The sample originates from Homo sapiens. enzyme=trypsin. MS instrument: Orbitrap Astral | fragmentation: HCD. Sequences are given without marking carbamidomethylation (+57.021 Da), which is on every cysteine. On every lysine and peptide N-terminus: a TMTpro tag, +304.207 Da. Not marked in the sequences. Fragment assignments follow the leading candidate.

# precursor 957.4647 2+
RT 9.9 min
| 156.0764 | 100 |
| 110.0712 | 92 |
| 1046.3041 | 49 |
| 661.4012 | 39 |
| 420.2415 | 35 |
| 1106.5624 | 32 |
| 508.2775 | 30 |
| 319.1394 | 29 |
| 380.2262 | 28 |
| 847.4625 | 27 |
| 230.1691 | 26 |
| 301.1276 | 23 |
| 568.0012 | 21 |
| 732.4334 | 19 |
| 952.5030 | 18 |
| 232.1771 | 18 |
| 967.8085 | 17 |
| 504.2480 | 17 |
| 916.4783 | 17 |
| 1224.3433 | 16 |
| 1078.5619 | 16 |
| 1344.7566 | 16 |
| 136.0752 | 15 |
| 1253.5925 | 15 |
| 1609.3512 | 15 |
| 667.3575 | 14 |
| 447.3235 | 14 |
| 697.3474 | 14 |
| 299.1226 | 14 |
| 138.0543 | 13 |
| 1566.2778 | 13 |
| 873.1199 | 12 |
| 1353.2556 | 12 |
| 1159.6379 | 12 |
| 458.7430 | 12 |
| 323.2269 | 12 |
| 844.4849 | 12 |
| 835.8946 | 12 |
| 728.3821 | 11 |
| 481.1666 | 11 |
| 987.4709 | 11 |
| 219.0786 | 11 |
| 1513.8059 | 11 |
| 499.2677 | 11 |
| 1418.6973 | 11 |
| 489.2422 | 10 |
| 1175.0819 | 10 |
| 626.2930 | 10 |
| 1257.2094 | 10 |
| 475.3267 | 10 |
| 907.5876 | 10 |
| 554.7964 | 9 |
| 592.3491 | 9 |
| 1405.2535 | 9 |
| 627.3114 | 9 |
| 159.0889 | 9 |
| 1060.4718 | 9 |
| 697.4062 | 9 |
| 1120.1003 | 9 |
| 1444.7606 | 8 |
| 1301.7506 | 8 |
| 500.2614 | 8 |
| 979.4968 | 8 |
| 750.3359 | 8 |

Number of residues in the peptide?
It contains 14 residues.

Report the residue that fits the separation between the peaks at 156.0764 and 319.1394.
The spacing comes out at 163.0630. That corresponds to tyrosine (Y), residue mass 163.0633.

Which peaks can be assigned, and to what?
156.0764 y1, 319.1394 y2, 489.2422 y4, 661.4012 b3, 732.4334 b4, 847.4625 b5, 1106.5624 b7, 1253.5925 b8, 301.1276 y2-18, 1418.6973 b11-64, 447.3235 a2, 1078.5619 a7, 110.0712 immonium H, 136.0752 immonium Y, 159.0889 immonium W

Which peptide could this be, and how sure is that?
GLWADCVM[Oxidation]ATGLYH (99%)

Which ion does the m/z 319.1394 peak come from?
The peak at m/z 319.1394 is the ion y2, which here means the last 2 residues (YH), charge 1+.

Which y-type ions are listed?
y1, y2 and y4.